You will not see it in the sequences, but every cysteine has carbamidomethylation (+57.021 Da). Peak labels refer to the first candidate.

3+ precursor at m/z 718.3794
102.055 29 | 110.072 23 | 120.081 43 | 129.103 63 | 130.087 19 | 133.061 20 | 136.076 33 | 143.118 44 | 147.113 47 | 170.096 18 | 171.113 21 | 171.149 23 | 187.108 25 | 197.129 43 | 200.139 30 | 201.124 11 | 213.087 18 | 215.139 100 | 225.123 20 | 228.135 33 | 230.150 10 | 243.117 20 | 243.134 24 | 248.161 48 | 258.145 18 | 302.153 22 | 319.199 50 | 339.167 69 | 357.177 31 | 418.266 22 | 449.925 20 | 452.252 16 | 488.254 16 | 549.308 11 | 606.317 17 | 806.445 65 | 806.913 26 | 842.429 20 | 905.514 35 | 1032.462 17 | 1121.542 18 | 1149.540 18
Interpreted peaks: 147.113 -> y1+ +K | 248.161 -> y2+ +T | 319.199 -> y3+ +A | 418.266 -> y4+ +V | 549.308 -> y5+ +M | 806.445 -> y8+ +SGL | 905.514 -> y9+ +V | 806.913 -> y16++ | 842.429 -> y17++ +A | 243.134 -> b2+ +EI | 357.177 -> b3+ +N | 1149.540 -> b11+ | 129.103 -> y1-H2O+ | 130.087 -> y1-NH3+ | 230.150 -> y2-H2O+ | 201.124 -> y4-NH3++ | 225.123 -> b2-H2O+ | 339.167 -> b3-H2O+ | 452.252 -> b4-H2O+ | 1032.462 -> b10-H2O+ | 102.055 -> a1+ | 215.139 -> a2+ | 1121.542 -> a11+ | 143.118 -> int. GL-CO | 171.113 -> int. GL | 187.108 -> int. SV | 200.139 -> int. IN-CO | 228.135 -> int. IN | 258.145 -> int. SGL | 302.153 -> int. GLM
Best match: EINLAPDSTSVVVSGLMVATK with a sodium ion in place of a proton (+21.982 Da) (unlocalised) - 90%
Protein match: Fibronectin (FN1, Q28377); Protein positions: 1858-1878; Protein's organism: Equus caballus

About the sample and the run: The analysed material came from Equus caballus. Sample conditions: material: synovial fluid; extract: ProteoMiner depleted. The digestion used trypsin. Instrument used: Q Exactive.